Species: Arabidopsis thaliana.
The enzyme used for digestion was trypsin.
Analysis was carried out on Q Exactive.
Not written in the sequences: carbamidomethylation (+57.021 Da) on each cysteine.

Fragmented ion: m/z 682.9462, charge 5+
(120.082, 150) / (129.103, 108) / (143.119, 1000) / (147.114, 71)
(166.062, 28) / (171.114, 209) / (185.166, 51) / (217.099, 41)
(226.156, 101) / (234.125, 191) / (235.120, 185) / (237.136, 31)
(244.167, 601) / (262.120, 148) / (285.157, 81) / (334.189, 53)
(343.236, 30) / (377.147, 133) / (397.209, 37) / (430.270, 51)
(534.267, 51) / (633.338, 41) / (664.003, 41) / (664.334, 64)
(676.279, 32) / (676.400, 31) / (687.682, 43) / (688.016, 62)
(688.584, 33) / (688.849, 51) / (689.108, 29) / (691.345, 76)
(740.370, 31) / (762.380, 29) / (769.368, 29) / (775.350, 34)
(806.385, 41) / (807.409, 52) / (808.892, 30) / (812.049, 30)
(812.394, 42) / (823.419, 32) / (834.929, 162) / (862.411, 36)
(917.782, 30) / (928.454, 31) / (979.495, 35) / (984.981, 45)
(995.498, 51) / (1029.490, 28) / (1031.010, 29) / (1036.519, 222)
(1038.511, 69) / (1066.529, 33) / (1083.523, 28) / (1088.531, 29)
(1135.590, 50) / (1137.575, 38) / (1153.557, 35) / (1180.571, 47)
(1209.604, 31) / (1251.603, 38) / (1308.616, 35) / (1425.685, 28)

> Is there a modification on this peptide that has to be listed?
No.

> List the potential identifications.
#1 GINFDLPHVIEDAPSHPGIEHVGGDMFVSVPK: high, 99%

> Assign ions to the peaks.
a2 = 143.119; y2 = 244.167; y10 = 1036.519; b2 = 171.114; NF-CO internal = 234.125; PH internal = 235.120; y16 2+ = 834.929; Imm-F = 120.082; NF internal = 262.120; NFD internal = 377.147; y1-H2O = 129.103; y2-H2O = 226.156; b3 = 285.157; PHVIED internal = 691.345; y1 = 147.114; y19 3+ 13C = 664.334; y20 3+ 13C = 688.016; PHV internal = 334.189; y19 2+ = 995.498; PGIEH internal = 534.267; y4 = 430.270; y11 = 1135.590; y20 3+ = 687.682; y19 3+ = 664.003; PGIEHV internal = 633.338; precursor 3+ = 1137.575; PGIE internal = 397.209; y9 = 979.495; y6 = 676.400; y23 2+ = 1209.604; b7-NH3 = 740.370; HV internal = 237.136; y3 = 343.236; y20 2+ = 1031.010; y21 2+ = 1088.531

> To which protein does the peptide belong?
Flavone 3'-O-methyltransferase 1 (OMT1, Q9FK25), residues 225 to 256; the same sequence is also encoded elsewhere (other genes: 1).

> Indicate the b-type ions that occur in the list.
b2 and b3.